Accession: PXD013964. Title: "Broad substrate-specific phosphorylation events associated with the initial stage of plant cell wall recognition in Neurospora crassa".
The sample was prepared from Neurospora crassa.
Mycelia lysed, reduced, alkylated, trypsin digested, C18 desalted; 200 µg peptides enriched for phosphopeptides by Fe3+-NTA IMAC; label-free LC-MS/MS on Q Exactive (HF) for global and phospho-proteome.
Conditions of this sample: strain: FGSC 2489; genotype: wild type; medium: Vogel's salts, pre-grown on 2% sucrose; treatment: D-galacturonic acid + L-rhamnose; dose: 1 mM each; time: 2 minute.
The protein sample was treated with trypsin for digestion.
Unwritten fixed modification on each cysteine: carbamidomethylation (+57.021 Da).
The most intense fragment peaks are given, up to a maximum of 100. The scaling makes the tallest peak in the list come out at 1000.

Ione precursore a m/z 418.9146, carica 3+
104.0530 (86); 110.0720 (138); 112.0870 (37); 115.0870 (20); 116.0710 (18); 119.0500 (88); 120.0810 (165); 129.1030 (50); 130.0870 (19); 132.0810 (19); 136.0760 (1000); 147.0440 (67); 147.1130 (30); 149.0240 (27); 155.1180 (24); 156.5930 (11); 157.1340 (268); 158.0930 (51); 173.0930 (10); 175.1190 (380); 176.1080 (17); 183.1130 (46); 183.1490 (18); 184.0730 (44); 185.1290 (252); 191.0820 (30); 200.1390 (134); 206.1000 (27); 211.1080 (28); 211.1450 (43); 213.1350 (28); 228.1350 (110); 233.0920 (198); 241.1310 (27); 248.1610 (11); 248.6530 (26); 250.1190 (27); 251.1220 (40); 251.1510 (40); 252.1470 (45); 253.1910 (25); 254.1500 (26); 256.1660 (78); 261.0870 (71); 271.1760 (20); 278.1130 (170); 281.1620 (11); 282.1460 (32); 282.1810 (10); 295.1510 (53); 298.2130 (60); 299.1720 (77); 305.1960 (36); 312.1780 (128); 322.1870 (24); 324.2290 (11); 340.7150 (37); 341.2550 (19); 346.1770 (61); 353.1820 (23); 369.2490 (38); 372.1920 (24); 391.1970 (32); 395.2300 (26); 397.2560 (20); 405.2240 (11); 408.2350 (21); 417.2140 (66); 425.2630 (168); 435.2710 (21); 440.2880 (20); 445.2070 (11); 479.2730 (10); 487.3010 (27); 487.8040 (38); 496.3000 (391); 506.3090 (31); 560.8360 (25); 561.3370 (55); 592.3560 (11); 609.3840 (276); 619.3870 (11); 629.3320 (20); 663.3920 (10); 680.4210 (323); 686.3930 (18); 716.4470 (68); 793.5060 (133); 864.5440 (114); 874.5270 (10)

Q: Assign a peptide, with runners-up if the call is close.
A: YNLALALALHR
P(correct): 0.99
Next best: none

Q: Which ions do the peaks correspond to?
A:
110.0720 immonium H
112.0870 immonium R-NH3
136.0760 immonium Y
156.5930 y2²⁺
157.1340 internal LA-CO
158.0930 y1-NH3
175.1190 y1
185.1290 internal LA
200.1390 internal NL-CO
213.1350 y3²⁺
228.1350 internal NL
248.6530 y4²⁺
250.1190 a2
251.1510 internal LH
256.1660 internal ALA
261.0870 b2-NH3
278.1130 b2
295.1510 y2-NH3
298.2130 internal LAL
299.1720 internal NLA
305.1960 y5²⁺
312.1780 y2
322.1870 internal ALH
340.7150 y6²⁺
369.2490 internal LALA
391.1970 b3
397.2560 y7²⁺
408.2350 y3-NH3
425.2630 y3
435.2710 internal LALH
445.2070 b4-NH3
479.2730 y4-NH3
496.3000 y4
592.3560 y5-NH3
609.3840 y5
629.3320 b6-NH3
663.3920 y6-NH3
680.4210 y6
793.5060 y7
864.5440 y8